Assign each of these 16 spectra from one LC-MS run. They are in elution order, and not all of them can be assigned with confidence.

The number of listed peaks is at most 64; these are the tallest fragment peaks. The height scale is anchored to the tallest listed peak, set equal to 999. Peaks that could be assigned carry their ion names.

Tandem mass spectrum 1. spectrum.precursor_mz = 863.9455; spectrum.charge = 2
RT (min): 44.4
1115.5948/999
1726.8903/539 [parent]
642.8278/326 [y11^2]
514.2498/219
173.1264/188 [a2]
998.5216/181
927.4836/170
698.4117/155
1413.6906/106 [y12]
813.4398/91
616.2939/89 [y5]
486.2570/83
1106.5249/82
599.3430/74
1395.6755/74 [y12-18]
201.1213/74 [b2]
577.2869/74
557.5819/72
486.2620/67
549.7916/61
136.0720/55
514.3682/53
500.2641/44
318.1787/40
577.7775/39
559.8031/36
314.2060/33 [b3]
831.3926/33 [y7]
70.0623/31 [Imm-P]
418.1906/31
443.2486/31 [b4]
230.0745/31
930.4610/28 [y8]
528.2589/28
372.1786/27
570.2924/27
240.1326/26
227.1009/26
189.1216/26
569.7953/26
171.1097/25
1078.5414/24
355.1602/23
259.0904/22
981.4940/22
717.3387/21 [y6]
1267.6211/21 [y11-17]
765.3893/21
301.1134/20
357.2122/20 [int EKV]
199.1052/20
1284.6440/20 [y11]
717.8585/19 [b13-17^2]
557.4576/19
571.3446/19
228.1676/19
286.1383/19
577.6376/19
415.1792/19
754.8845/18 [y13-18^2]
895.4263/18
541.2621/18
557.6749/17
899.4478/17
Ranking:
1. SLLEPEKVNTPENEK, very high, 99%

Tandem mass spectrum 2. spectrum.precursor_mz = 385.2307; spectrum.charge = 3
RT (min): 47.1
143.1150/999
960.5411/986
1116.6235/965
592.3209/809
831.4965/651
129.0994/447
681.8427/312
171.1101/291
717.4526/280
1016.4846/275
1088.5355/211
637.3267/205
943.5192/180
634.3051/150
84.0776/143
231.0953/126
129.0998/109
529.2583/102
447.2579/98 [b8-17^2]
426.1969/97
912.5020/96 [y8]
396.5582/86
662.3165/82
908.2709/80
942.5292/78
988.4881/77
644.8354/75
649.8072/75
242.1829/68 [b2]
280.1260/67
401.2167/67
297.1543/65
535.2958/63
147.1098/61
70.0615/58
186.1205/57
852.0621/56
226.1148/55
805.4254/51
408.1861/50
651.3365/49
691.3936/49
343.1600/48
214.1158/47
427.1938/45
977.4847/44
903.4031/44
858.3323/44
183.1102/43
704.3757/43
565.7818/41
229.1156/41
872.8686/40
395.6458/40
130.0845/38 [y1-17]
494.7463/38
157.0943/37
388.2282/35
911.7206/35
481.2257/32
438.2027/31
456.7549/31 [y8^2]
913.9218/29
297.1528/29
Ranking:
1. LKPITDEIPK, low, 60%
2. another sequence or form, low, 40%

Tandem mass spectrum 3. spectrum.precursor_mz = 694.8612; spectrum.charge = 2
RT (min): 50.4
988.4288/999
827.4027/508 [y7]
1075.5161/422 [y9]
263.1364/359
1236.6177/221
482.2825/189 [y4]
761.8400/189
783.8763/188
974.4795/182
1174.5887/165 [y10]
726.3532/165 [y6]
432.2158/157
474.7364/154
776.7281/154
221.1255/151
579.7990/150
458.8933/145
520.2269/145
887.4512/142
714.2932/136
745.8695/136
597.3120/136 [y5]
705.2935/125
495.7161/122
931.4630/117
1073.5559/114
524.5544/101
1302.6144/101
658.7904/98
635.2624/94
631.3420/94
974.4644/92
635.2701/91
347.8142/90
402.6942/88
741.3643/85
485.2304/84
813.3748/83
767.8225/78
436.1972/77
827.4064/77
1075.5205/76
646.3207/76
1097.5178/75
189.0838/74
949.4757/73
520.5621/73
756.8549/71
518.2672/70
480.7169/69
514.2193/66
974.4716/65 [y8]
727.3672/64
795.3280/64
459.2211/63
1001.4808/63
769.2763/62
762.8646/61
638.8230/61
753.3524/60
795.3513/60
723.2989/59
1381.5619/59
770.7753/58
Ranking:
1. LTVTFTEDGHIR, very high, 99%

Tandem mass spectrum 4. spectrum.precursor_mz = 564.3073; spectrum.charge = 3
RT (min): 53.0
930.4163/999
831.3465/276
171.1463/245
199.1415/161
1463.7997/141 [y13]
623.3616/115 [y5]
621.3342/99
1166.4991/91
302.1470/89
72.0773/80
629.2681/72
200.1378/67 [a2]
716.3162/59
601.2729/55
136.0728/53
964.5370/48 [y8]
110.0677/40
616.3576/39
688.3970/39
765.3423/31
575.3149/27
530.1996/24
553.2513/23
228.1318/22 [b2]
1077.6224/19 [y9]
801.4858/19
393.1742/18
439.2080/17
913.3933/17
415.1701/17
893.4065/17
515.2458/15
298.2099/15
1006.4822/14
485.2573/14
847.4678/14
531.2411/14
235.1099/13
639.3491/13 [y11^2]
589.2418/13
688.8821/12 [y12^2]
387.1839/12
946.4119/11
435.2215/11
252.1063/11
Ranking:
1. NISVEAINQVPTHLR, high, 90%

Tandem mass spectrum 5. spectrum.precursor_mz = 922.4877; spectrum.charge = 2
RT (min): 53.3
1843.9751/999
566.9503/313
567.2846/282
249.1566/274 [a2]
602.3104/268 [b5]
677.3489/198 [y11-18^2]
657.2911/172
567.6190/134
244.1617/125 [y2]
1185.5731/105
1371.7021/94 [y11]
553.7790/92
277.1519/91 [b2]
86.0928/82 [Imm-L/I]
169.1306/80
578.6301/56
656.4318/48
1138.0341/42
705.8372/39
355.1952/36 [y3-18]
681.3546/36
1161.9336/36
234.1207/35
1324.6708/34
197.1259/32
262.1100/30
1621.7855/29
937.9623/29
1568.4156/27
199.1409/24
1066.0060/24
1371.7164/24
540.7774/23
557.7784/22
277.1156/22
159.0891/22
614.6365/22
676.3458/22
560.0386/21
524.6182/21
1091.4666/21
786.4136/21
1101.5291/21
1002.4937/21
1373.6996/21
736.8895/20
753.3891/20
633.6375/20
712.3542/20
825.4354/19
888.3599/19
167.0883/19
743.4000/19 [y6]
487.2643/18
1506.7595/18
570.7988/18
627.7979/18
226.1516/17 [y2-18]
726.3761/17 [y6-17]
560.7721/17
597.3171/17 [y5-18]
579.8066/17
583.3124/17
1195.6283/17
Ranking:
1. YIPVEEEKLQEIEPK, high, 90%

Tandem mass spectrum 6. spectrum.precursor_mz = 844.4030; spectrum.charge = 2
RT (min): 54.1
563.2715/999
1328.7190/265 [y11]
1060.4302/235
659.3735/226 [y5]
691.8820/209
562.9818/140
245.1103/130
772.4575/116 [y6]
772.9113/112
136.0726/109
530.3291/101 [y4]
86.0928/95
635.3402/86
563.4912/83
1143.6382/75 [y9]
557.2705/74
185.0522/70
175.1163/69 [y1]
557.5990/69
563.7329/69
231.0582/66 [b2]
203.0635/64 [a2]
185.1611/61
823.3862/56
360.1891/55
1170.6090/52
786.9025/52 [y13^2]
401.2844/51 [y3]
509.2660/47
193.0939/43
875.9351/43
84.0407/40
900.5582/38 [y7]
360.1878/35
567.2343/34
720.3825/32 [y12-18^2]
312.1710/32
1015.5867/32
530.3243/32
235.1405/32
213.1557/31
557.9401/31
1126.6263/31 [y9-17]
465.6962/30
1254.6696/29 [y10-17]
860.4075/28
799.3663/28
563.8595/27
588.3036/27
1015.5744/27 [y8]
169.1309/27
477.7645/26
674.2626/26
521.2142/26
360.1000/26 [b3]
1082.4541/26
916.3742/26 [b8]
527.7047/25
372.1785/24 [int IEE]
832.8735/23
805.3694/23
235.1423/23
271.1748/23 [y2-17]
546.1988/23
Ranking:
1. DDEGQQDKIEEILR, high, 90%

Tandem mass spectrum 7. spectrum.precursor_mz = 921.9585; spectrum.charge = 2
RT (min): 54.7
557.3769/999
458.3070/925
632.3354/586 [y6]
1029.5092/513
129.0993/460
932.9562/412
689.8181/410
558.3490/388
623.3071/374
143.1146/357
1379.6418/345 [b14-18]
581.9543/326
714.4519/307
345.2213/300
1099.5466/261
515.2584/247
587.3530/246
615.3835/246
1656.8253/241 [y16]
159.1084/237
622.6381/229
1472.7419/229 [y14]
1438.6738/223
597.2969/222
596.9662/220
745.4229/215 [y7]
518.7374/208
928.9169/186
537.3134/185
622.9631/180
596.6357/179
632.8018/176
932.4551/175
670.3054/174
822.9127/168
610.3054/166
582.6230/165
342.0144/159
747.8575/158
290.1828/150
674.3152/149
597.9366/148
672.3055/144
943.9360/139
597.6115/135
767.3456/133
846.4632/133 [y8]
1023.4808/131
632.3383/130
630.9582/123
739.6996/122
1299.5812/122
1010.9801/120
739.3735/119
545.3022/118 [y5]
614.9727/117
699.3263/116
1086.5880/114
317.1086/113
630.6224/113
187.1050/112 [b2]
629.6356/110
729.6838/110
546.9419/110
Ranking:
1. SVPSPDEDVATISVEAAR, high, 90%

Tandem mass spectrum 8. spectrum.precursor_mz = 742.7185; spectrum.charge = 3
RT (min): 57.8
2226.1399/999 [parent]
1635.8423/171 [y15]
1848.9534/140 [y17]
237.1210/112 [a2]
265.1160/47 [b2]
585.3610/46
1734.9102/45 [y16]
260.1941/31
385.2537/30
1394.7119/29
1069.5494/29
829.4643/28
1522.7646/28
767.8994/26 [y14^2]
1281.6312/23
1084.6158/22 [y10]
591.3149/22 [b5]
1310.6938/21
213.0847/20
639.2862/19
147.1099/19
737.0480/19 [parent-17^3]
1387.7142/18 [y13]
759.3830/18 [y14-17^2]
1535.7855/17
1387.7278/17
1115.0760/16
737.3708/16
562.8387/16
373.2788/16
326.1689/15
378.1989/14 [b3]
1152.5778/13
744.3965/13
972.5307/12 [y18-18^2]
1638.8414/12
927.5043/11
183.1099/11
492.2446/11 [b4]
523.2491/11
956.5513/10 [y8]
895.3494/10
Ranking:
1. TYLNVTFSSEGAKPSEIINR, high, 90%

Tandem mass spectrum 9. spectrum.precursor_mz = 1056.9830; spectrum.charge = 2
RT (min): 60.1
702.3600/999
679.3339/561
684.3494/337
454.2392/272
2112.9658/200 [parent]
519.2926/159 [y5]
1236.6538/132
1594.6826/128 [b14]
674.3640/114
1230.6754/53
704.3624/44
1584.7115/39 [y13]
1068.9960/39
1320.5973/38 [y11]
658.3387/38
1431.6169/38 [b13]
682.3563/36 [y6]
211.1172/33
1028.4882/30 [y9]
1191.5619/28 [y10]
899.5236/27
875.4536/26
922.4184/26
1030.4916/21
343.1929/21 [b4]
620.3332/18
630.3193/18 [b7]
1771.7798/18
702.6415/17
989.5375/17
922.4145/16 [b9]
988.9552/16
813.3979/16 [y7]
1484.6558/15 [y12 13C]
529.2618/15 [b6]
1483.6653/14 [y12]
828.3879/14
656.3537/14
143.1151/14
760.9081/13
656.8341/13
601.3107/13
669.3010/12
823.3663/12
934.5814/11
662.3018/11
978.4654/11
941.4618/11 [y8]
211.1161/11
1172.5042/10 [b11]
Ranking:
1. SAIAGETYEYSQMYPGFAK, very high, 99%

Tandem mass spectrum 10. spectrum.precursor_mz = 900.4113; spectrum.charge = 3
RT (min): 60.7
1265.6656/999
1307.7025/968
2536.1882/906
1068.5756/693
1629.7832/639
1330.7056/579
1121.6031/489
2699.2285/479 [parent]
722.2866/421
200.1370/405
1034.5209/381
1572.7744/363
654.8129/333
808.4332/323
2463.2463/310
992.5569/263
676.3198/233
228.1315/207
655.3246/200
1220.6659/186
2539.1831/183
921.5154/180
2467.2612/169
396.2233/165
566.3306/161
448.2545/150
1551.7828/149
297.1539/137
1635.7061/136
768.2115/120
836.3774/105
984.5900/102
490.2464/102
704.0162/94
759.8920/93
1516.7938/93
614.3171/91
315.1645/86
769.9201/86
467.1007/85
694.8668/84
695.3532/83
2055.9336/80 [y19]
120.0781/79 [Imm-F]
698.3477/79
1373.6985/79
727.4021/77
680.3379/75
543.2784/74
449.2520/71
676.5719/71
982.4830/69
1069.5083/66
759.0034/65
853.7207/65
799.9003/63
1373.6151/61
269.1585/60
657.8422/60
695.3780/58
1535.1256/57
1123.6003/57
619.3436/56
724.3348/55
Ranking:
1. DMINAVGNDIVANDHGAMVHEDFSK, low, 60%
2. another sequence or form, low, 40%

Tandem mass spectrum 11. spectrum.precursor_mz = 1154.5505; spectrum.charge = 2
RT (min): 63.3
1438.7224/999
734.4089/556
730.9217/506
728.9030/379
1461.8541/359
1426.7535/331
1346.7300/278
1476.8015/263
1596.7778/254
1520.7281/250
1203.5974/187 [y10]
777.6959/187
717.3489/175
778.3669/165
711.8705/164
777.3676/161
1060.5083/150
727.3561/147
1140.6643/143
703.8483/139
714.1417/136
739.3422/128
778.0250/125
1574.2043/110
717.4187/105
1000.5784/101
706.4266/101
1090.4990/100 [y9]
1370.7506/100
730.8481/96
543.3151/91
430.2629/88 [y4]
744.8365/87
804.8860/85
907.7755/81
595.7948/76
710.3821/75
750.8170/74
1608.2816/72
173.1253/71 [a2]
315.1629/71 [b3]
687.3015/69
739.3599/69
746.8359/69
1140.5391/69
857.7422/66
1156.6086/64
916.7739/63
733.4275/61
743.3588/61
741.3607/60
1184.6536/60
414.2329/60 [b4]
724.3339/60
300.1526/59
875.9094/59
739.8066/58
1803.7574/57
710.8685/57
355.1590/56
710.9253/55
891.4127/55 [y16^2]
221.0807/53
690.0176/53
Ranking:
1. SINVIGSESM(+15.99)AIC(+57.02)NWEAPSVK, high, 90%

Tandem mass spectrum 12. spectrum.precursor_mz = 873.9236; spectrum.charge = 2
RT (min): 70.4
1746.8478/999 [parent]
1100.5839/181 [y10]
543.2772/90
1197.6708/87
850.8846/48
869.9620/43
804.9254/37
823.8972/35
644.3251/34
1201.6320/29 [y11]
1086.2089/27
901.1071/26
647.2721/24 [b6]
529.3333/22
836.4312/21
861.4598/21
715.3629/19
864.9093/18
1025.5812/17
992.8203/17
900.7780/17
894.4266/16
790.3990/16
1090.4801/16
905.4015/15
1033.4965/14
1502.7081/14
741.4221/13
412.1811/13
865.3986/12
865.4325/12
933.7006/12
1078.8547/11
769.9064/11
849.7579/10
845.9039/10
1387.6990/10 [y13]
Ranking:
1. MLDDATPAEVVELMGR, high, 90%

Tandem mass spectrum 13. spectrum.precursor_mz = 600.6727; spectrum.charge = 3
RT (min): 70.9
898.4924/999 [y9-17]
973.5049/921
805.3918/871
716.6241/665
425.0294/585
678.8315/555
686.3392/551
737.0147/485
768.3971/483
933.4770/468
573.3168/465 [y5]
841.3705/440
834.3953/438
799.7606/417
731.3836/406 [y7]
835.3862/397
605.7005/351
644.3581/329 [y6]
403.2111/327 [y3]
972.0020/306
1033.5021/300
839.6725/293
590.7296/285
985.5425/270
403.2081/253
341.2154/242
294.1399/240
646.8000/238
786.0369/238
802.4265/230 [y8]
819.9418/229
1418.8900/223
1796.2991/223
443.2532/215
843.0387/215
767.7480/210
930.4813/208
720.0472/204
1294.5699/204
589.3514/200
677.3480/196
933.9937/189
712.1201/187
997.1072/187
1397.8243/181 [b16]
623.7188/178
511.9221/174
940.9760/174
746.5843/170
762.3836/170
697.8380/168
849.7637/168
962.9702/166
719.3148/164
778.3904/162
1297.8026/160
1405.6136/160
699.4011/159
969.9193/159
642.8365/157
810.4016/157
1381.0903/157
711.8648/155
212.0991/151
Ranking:
1. IASLTAASVALASAGIPMR, high, 90%

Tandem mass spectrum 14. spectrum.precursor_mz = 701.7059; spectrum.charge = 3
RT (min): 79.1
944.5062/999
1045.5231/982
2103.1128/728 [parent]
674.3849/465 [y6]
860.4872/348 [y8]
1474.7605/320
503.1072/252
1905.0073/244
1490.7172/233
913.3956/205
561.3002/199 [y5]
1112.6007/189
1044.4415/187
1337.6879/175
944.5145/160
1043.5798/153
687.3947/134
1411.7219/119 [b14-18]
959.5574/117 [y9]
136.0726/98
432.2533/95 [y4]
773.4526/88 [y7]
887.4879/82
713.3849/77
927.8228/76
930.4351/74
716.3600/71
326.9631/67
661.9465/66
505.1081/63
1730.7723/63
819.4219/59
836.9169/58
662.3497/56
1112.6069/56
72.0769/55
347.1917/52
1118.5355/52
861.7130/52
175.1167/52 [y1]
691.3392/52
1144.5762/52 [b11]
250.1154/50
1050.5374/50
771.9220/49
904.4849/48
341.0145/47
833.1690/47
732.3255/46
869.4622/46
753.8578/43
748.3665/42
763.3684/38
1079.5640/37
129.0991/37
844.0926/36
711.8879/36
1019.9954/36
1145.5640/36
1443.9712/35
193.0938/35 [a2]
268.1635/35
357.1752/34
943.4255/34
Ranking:
1. GYPAVINNSEVVSVIESVAR, high, 90%

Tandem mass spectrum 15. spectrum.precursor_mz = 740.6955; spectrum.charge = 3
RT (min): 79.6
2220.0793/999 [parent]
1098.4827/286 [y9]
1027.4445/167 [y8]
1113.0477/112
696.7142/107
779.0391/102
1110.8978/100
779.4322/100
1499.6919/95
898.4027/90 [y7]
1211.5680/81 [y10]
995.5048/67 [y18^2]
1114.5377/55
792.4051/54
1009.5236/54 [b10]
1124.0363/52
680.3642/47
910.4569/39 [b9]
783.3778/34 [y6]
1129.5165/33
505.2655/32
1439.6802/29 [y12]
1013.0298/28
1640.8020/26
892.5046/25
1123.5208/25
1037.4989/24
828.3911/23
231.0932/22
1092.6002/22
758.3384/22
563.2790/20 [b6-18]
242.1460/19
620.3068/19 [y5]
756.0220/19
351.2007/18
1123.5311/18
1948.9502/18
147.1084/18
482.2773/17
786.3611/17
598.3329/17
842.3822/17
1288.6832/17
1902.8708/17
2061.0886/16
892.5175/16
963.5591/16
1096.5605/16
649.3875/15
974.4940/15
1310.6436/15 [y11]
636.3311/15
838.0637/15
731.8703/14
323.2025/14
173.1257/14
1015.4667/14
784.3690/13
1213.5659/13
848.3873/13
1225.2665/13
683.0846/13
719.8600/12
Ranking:
1. ETPGPVSIEVIAEDYDNMLK, high, 90%

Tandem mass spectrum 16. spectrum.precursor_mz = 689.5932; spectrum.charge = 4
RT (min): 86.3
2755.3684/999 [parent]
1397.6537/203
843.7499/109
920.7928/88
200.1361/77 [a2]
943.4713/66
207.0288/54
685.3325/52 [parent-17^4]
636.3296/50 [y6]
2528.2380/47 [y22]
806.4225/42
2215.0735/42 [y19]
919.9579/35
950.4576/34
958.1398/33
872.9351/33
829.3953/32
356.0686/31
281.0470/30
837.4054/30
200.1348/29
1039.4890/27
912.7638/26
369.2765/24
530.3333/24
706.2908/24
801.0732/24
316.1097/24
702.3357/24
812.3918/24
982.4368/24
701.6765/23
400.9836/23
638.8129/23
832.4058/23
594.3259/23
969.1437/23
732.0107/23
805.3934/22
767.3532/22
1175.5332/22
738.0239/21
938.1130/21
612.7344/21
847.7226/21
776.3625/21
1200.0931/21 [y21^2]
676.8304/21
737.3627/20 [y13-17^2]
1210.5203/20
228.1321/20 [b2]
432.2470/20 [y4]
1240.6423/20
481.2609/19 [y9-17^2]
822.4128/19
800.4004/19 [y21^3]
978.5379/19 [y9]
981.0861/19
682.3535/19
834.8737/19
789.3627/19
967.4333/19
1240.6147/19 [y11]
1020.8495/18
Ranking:
1. NIEAITDHELEHIFDLTQGFVEGK, high, 90%

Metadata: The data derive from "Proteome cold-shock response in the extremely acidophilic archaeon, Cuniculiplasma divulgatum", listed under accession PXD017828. Sampled organism(s): Cuniculiplasma divulgatum. Recorded for this sample: strain: S5 (JCM 30642T); material: cells; medium: modified DSMZ medium 88. The peptides result from digestion with trypsin.